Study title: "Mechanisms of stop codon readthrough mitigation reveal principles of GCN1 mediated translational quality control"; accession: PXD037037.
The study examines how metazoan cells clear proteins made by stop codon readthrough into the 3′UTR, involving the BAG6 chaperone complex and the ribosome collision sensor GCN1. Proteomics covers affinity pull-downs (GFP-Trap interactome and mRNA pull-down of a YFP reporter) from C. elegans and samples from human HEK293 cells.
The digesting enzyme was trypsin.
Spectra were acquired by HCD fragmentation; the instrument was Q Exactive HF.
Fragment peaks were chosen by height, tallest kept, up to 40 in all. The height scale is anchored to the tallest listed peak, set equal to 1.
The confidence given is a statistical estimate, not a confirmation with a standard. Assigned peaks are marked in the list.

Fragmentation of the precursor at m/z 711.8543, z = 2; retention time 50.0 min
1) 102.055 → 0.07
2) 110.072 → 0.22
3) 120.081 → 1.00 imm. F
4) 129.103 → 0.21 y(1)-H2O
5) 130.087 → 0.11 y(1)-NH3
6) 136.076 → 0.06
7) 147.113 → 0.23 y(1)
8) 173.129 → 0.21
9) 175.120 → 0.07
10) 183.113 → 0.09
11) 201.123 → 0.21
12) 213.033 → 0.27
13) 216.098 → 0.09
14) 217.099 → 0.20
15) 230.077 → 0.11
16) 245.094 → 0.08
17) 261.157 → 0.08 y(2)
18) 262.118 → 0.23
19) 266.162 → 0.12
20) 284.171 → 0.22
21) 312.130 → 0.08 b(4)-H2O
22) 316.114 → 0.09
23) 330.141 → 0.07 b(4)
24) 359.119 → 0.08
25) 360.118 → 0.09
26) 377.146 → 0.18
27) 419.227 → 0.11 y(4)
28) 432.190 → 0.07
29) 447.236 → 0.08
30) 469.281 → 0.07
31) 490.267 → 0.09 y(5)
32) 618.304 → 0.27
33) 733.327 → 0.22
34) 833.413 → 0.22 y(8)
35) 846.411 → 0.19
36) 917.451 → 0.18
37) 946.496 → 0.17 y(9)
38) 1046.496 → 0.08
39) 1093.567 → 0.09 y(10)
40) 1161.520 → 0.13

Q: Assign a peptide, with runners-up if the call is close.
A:
* GGNTFLSQQAGTNK - confident
Probably mixed in: FNDEALDGNYHK (2+, m/z 711.82): 262.118 -> b(2), 284.171 -> y(2), 377.146 -> b(3), 447.236 -> y(3), 618.304 -> y(5), 733.327 -> y(6), 846.411 -> y(7), 917.451 -> y(8), 1046.496 -> y(9), 1161.520 -> y(10)